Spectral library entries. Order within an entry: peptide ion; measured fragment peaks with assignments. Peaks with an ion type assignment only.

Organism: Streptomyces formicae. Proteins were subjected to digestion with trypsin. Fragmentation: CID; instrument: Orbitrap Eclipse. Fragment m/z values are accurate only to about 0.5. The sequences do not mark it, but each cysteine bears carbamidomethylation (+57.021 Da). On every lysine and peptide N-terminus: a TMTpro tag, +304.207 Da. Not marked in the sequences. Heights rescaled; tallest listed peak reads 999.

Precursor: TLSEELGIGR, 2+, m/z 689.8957
402.22 86 y4
406.24 122 b1
515.35 585 y5
516.38 64 y5 13C
519.23 160 b2
626.27 63 y6-H2O
644.45 467 y6
680.91 999 prec-H2O(2+)
735.41 284 b4
860.42 148 y8
864.45 728 b5
865.42 72 b5 13C
955.62 76 y9-H2O
956.44 128 y9-NH3
973.54 227 y9
977.53 189 b6
1034.51 303 b7
1147.66 224 b8
1204.68 156 b9
1205.65 68 b9 13C
Confidence in the match: 99%